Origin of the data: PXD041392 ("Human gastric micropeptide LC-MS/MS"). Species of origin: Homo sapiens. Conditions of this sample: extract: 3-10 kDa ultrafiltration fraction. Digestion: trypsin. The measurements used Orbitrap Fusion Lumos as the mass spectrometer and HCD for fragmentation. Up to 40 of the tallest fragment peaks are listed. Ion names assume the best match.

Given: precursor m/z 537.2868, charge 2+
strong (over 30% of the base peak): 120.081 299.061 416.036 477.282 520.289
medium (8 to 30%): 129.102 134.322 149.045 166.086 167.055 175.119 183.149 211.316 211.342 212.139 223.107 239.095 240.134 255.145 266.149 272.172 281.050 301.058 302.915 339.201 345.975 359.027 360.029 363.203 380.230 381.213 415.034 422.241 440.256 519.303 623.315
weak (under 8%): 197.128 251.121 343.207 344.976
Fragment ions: 166.09 y1 +F, 223.11 y2 +G, 240.13 b3 +[Delta:H(2)C(2)]-GGV, 339.20 b4 +V, 440.26 b5 +T, 422.24 b5-H2O, 623.32 b7-H2O, 212.14 a3, 120.08 immonium F
Plausible peptides:
1) [Delta:H(2)C(2)]-GGVVTSNPLGF (probable, 90%)
Modified residues: an acetaldehyde adduct on the N-terminus | Calculated mass: 1072.5553 Da | Bond coverage: 5 of 10 | Protein match: Very long-chain specific acyl-CoA dehydrogenase, mitochondrial (ACADVL, P49748) | Position in protein: 645-655 | Organism: Homo sapiens | Order not fixed by the main ion series: G1-V3, S6-L9